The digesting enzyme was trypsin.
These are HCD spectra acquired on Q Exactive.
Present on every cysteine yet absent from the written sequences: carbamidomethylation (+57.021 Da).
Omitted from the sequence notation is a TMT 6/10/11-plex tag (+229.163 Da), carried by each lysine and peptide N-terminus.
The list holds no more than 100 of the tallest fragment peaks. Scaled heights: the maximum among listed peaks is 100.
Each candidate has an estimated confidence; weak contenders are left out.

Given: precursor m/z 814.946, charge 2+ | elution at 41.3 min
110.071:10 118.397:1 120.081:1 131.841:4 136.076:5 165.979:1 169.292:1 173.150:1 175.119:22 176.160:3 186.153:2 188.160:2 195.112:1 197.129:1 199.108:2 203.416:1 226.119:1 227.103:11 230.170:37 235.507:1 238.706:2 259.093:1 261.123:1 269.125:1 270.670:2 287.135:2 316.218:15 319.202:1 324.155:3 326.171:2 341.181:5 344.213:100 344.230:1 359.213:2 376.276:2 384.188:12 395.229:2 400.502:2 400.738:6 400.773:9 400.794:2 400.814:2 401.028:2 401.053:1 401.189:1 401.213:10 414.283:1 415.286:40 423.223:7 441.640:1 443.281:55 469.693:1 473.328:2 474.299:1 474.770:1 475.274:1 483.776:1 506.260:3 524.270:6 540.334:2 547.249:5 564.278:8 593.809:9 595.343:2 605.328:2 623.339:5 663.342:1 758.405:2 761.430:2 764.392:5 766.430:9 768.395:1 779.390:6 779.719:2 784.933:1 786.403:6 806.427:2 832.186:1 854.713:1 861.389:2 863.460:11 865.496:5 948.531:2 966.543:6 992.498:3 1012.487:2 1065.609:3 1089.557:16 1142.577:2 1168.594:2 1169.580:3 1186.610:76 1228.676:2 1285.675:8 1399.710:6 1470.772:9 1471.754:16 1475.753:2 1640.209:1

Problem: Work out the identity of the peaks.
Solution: y1 = 175.119; y3 = 401.213; y4 = 564.278; y5 = 663.342; y6 = 764.392; y7 = 863.460; y8 = 992.498; y9 = 1089.557; y10 = 1186.610; y10++ = 593.809; y11 = 1285.675; b1 = 344.213; b2 = 443.281; b3 = 540.334; b5 = 766.430; b6 = 865.496; b7 = 966.543; b8 = 1065.609; b9 = 1228.676; y2-NH3 = 287.135; y3-NH3 = 384.188; y4-NH3 = 547.249; y10-H2O = 1168.594; y10-NH3 = 1169.580; b7-H2O = 948.531; a1 = 316.218; a2 = 415.286; precursor-NH3++ = 806.427; PP internal = 195.112; VP internal = 197.129; PE-CO internal = 199.108; PE internal = 227.103; YP internal = 261.123; PPE internal = 324.155; PEV internal = 326.171; VPPE internal = 423.223; PPEVT internal = 524.270; PPEVTV internal = 623.339; imm Y = 136.076; whole tag = 230.170

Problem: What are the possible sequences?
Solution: NVPPEVTVYPER
Probability correct: 99%
Also possible: none found

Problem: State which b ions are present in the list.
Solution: b1, b2, b3, b5, b6, b7, b8 and b9.

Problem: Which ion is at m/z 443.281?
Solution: The ion b2 gives the peak at m/z 443.281; it corresponds to the first 2 residues (NV), charge 1+.

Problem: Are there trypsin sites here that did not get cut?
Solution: Zero.